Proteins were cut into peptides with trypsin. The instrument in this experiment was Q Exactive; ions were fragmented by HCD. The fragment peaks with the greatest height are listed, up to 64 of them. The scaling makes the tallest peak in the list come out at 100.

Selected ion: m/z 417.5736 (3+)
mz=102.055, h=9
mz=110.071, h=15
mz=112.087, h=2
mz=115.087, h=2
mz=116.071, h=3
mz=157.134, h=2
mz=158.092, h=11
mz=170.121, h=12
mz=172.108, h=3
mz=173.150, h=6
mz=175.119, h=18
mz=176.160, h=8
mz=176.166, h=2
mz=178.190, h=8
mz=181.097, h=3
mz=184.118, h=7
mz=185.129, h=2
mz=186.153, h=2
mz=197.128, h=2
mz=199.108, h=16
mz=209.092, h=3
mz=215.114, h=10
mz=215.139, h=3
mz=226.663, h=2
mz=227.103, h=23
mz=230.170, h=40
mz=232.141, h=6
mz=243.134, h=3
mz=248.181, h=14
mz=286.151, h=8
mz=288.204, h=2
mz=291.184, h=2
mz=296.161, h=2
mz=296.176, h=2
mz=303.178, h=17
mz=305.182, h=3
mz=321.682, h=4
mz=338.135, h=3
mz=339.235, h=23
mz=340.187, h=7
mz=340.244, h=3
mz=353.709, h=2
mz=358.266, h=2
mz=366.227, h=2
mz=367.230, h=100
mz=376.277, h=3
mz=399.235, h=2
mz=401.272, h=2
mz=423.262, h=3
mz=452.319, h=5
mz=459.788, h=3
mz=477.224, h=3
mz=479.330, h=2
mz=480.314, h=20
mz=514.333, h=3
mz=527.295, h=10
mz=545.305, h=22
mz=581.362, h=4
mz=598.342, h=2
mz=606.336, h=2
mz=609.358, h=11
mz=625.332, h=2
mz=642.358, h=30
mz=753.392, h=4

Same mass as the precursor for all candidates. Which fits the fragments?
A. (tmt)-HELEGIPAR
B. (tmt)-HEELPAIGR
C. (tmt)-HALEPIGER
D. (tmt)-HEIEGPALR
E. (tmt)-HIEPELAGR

The peptide is (tmt)-HIEPELAGR (E). Matched b and y ions by option: 8 for A, 4 for B, 4 for C, 8 for D and 12 for E.

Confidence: 99%
Peak identities: 175.12 y1, 232.14 y2, 303.18 y3, 545.31 y5, 642.36 y6, 321.68 y6 2+, 367.23 b1, 184.12 b1 2+, 480.31 b2, 609.36 b3, 305.18 b3 2+, 353.71 b4 2+, 158.09 y1-NH3, 215.11 y2-NH3, 286.15 y3-NH3, 399.24 y4-NH3, 527.30 y5-H2O, 625.33 y6-NH3, 753.39 y7-H2O, 296.18 b3-H2O 2+, 339.24 a1, 452.32 a2, 581.36 a3, 157.13 int LA-CO, 185.13 int LA, 199.11 int EP-CO, 209.09 int EP-H2O, 215.14 int IE-CO, 227.10 int EP, 243.13 int IE, 340.19 int IEP, 102.06 imm. E, 110.07 imm. H, 112.09 imm. R-NH3, 230.17 tag ion